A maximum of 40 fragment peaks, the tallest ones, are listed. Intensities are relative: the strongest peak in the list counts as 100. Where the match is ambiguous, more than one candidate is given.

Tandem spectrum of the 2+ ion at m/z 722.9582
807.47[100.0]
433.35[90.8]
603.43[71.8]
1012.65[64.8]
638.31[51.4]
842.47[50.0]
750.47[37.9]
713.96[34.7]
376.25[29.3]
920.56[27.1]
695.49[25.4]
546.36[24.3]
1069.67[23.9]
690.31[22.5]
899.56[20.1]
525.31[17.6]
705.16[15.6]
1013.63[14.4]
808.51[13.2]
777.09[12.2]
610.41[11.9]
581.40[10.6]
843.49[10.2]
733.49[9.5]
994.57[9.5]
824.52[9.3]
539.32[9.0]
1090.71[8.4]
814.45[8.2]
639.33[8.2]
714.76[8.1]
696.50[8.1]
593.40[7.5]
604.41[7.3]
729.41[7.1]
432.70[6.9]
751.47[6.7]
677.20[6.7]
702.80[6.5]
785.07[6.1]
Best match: VALAGLLGFGLGK[+229.1629] [secure, 99%]
PTMs: a TMT 6/10/11-plex tag on K13
Formula: C66[13C]4H118N15[15N]O16
Intensity explained: 86%
Neutral mass: 1443.902 Da
Residues the ladder does not order: V1-L3, G5-L6
Annotated peaks: {"807.47": "y_6", "433.35": "y_2", "603.43": "y_4", "1012.65": "b_11", "638.31": "b_7 or y_11++", "842.47": "b_9", "750.47": "y_5", "713.96": "precursor-H2O++", "376.25": "y_1", "920.56": "y_7", "695.49": "b_8", "546.36": "y_3", "1069.67": "b_12", "899.56": "b_10", "525.31": "b_6", "1013.63": "b_11 isotope", "808.51": "y_6 isotope", "610.41": "a_7", "581.40": "y_10++", "843.49": "b_9 isotope", "733.49": "y_5-NH3", "994.57": "b_11-H2O", "824.52": "b_9-H2O", "1090.71": "y_9", "696.50": "b_8 isotope", "604.41": "y_4 isotope", "751.47": "y_5 isotope"}

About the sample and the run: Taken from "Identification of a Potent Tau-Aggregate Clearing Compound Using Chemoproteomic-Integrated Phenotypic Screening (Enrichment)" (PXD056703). Sample origin: Homo sapiens. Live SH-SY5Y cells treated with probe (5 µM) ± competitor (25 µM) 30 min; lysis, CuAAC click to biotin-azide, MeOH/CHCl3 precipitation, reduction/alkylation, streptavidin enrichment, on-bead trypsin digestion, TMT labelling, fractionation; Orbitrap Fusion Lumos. The sample: strain: SH-SY5Y; material: cell lysate; extract: streptavidin enrichment of probe-labelled proteins. For digestion, trypsin was used. Instrument: Orbitrap Fusion Lumos; fragmentation: CID. Fragment m/z values are accurate only to about 0.5.